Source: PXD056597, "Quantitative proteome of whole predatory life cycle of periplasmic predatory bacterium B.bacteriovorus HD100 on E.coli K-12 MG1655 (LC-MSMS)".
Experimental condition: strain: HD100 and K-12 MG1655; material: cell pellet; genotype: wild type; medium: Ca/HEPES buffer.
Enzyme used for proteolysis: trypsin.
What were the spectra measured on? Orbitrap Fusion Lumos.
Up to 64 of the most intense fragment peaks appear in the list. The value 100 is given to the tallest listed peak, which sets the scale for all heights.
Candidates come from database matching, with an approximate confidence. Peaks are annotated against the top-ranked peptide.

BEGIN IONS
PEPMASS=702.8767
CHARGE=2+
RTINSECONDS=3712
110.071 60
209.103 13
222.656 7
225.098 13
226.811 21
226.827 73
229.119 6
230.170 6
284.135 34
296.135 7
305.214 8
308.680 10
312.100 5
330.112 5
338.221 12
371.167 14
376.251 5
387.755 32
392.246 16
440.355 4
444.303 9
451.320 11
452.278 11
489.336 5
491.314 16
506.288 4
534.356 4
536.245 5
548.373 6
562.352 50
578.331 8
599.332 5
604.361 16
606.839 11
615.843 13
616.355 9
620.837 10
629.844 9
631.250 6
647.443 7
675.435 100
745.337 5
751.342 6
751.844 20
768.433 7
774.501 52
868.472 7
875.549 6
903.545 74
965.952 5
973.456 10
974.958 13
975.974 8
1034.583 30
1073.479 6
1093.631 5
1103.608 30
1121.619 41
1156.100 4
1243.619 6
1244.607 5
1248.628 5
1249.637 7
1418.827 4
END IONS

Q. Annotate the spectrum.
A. 284.135: y3 | 371.167: y4 | 631.250: y6 | 392.246: b1 | 491.314: b2 | 562.352: b3 | 675.435: b4 | 774.501: b5 | 903.545: b6 | 1034.583: b7 | 1121.619: b8 | 629.844: b9++ | 1103.608: b8-H2O | 620.837: b9-H2O++ | 534.356: a3 | 647.443: a4 | 875.549: a6 | 209.103: int(HA) | 225.098: int(SH) | 229.119: int(VE) | 296.135: int(SHA) | 110.071: Imm-H | 305.214: tag ion

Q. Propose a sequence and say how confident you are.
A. (tmtpro)-SVALVEMSHAG 0.99

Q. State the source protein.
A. Flagellar biosynthesis protein FlhA (flhA, Q6MI51), residues 689 to 699.

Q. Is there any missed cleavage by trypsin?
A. Missed cleavages: none.

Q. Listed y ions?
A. y3, y4 and y6.